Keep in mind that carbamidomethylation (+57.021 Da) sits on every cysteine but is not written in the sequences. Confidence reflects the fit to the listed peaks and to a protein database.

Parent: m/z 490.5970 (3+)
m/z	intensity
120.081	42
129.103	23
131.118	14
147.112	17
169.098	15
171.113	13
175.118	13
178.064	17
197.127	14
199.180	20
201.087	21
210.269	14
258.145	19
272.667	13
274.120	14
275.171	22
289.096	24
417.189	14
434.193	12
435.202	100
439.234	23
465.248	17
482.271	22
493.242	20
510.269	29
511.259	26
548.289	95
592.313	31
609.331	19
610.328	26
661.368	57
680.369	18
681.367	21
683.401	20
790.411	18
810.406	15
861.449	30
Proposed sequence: APANGVVAEILCQK, 99%
Formula: C63H108N18O20S
Intensity explained: 67%
Backbone bonds with an ion: 9 of 13
Neutral mass: 1468.769 Da
Ion assignments: y(1) 147.112; y(2) 275.171; y(3) 435.202; y(4) 548.289; y(5) 661.368; y(6) 790.411; y(7) 861.449; b(2) 169.098; b(6) 510.269; b(7) 609.331; b(8) 680.369; y(1)-H2O 129.103; y(2)-NH3 258.145; y(3)-H2O 417.189; b(6)-NH3 493.242; b(7)-NH3 592.313; a(6) 482.271; internal-VA 171.113; internal-AE 201.087; internal-LC 274.120; internal-CQ 289.096

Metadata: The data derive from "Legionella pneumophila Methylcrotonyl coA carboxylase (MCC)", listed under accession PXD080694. The study covers Legionella pneumophila subsp. pneumophila and Legionella pneumophila subsp. pneumophila str. Philadelphia 1. Sample details: strain: Philadelphia 1 (ATCC 33152); extract: StrepXT affinity purification, SDS-PAGE gel band. The digestion used trypsin. Tandem mass spectra were obtained on Orbitrap Exploris 240.